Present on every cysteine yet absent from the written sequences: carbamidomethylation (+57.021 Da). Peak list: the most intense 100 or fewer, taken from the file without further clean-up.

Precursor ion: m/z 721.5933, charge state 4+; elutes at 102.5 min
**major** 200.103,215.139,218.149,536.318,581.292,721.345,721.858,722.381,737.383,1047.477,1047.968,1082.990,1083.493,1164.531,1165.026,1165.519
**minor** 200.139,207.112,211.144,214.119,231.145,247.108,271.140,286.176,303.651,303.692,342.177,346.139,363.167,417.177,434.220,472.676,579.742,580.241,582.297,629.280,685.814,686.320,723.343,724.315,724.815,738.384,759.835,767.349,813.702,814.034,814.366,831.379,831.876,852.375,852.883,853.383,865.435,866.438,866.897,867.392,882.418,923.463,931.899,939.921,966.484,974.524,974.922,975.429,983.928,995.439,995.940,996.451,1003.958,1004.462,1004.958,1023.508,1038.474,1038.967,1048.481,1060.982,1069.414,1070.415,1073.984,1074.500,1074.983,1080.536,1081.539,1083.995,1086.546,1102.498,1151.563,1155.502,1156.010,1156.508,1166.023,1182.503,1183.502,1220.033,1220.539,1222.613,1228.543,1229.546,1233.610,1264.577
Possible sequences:
1. TIAAAQYASGADVIYQAAGGTGAGVFSEAK + a calcium ion in place of two protons (+37.947 Da) (site open) - 90%
Protein: BMP family protein (lpp, Q4U3W7); Residues: 211-240; Organism: Streptococcus mutans
Peak labels:
200.103  internal AQ
200.139  y2-18
214.119  internal AAA
215.139  b2
218.149  y2
271.140  internal AAQ
286.176  b3
342.177  internal AAAQ
363.167  internal AQY
434.220  y4
581.292  y5
582.297  y5 iso1
737.383  y7
738.384  y7 iso1
865.435  y9
866.438  y9 iso1
939.921  y19^2+
966.484  y10
995.439  y21-17^2+
1003.958  y21^2+
1004.462  y21^2+ iso1
1004.958  y21^2+ iso2
1023.508  y11
1038.474  y22-18^2+
1047.477  y22^2+
1073.984  y23-18^2+
1080.536  y12
1081.539  y12 iso1
1082.990  y23^2+
1083.493  y23^2+ iso1
1083.995  y23^2+ iso2
1151.563  y13
1155.502  y24-18^2+
1156.010  y24-18^2+ iso1
1156.508  y24-18^2+ iso2
1164.531  y24^2+
1165.026  y24^2+ iso1
1165.519  y24^2+ iso2
1166.023  y24^2+ iso3
1220.033  y25-17^2+
1220.539  y25-17^2+ iso1
1222.613  y14
1228.543  y25^2+

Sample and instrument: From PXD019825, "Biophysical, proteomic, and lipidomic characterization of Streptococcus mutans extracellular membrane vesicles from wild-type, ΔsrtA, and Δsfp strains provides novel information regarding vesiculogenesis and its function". This sample is of Streptococcus mutans serotype C origin. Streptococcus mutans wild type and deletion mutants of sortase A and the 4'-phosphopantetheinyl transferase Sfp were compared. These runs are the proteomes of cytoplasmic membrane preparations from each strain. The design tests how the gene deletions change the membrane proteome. Conditions of this sample: material: cytoplasmic membrane; medium: Terleckyj defined medium; genotype: wild type. Protein cleavage by trypsin. Data acquired on Q Exactive HF.